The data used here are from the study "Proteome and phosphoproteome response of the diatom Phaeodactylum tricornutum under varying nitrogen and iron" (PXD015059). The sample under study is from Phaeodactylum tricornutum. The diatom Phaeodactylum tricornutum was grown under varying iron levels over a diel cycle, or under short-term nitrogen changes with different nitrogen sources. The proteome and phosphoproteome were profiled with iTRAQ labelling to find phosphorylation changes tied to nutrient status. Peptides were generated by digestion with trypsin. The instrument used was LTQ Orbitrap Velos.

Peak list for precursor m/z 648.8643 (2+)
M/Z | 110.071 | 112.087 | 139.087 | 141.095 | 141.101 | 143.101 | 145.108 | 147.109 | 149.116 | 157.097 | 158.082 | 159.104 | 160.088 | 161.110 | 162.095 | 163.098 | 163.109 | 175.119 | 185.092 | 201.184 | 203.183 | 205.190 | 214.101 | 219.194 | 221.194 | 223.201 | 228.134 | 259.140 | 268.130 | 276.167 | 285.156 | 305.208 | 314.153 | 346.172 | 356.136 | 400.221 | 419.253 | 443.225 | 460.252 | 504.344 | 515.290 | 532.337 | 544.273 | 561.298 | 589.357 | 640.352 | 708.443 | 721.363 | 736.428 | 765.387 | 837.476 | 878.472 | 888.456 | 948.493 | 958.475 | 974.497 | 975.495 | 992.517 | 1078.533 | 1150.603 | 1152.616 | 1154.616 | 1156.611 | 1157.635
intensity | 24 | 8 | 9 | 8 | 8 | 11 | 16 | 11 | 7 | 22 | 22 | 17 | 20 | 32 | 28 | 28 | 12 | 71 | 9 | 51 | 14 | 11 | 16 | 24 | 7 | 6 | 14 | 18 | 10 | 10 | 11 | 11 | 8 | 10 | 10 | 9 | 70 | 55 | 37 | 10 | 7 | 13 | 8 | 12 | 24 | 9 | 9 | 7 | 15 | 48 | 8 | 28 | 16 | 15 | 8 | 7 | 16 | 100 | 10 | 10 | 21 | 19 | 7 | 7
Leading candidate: [iTRAQ8plex]-NLGFTPSTR, 99%
Mods: an iTRAQ 8-plex tag on the N-terminus
From protein: Cyclic nucleotide-binding domain-containing protein (PHATRDRAFT_35971, B7G010)
Position in protein: 138-146
Protein's organism: Phaeodactylum tricornutum
Observed mass: 1295.714 Da
Fragment assignments: 112.087: immonium R-17, 175.119: y1, 259.140: y2-17, 276.167: y2, 346.172: y3-17, 419.253: b1, 443.225: y4-17, 460.252: y4, 504.344: a2, 532.337: b2, 544.273: y5-17, 561.298: y5, 589.357: b3, 640.352: p-17(2+), 736.428: b4, 765.387: y7, 837.476: b5, 878.472: y8